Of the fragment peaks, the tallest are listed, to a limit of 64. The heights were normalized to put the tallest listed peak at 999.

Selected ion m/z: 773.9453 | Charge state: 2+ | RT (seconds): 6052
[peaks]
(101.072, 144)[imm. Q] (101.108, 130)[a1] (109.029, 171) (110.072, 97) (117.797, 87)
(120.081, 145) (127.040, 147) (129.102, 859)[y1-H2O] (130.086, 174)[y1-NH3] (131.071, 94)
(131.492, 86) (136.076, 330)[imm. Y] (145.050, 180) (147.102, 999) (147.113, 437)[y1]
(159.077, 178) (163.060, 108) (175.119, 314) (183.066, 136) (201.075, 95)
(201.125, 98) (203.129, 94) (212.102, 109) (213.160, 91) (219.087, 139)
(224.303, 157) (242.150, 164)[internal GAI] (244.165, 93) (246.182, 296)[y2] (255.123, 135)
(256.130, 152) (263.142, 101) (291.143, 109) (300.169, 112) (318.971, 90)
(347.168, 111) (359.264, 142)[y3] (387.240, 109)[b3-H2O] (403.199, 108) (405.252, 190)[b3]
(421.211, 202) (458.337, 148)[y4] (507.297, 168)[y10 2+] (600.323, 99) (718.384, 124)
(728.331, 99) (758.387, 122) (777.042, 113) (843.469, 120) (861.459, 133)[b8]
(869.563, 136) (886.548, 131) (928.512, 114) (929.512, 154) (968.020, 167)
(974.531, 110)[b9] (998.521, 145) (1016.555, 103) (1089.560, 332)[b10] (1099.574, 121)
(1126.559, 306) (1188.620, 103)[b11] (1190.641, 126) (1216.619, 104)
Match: KYLEQAGAIDVLVK
Conf.: 0.99
Monoisotopic mass: 1545.8766 Da | Protein's organism: Chlamydomonas reinhardtii | Neutral mass: 1545.876 Da

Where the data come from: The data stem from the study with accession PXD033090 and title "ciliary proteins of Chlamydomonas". This sample is of Chlamydomonas reinhardtii origin. The sample: strain: 21gr (CC-1690, mt+); genotype: wild type; material: cilia. Digestion of the proteins employed trypsin. These are HCD spectra acquired on Q Exactive HF.